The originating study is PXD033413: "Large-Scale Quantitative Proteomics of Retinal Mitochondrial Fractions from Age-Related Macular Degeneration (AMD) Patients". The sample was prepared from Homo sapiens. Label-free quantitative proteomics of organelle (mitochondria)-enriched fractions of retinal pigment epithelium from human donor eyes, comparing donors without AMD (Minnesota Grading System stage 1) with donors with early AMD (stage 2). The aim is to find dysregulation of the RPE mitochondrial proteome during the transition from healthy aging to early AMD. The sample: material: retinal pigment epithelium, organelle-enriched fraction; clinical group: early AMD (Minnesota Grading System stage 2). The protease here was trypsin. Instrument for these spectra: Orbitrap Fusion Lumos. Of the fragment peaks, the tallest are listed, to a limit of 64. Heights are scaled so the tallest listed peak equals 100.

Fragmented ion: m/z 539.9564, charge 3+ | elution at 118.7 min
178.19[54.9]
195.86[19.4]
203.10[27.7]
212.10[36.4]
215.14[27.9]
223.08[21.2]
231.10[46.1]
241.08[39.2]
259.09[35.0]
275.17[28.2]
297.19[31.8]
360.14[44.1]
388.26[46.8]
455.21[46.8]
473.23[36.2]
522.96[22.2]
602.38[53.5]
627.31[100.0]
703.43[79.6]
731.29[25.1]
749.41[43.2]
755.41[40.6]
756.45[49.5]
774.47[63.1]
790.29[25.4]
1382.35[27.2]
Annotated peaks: 703.43 is y6, 774.47 is y7, 602.38 is y5, 756.45 is y7-H2O, 388.26 is y3, 455.21 is b4-H2O, 231.10 is a2, 360.14 is internal-TEE, 241.08 is b2-H2O, 473.23 is b4, 259.09 is b2, 275.17 is y2, 215.14 is internal-LT, 203.10 is internal-TT
Likeliest peptide: EELTEELATTILQK
Reliability: 99%
Mass error: -2.2 ppm; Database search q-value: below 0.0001; Measured neutral mass: 1616.847 Da; Order taken from the database: L3-T4, E5-L7, T10-I11, Q13-K14